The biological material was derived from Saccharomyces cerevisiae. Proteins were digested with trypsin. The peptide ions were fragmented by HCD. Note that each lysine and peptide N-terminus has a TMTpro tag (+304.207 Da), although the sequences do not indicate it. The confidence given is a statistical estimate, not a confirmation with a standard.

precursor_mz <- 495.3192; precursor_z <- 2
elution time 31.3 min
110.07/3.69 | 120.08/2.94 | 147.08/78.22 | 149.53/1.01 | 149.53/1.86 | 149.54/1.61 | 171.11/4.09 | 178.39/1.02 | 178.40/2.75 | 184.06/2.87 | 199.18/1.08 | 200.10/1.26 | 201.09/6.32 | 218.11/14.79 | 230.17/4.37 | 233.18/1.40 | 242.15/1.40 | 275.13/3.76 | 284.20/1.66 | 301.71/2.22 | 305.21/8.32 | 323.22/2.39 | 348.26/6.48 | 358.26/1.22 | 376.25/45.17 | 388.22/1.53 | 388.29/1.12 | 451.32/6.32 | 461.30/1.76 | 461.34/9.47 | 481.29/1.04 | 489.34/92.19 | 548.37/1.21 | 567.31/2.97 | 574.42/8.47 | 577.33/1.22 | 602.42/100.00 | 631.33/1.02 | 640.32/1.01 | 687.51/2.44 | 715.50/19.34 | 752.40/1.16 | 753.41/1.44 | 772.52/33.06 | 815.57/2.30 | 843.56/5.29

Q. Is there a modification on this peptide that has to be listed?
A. The answer is no.

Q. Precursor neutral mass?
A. 988.624 Da, the result of (m/z minus 1.00728) times 2.

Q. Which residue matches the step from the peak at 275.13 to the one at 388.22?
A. Difference 113.09, in line with leucine or isoleucine (L/I) (residue mass 113.08).

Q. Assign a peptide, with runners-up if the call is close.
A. AIILGAQ (confidence 0.99)

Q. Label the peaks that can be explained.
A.
  602.42 b3
  489.34 b2
  147.08 y1
  376.25 b1
  772.52 b5
  715.50 b4
  218.11 y2
  461.34 a2
  574.42 a3
  305.21 cleaved tag
  348.26 a1
  201.09 y2-NH3
  843.56 b6
  171.11 internal-LG
  275.13 y3
  687.51 a4
  815.57 a6
  284.20 internal-ILG
  388.22 y4
  242.15 internal-LGA
  200.10 y2-H2O

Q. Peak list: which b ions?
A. b1, b2, b3, b4, b5 and b6.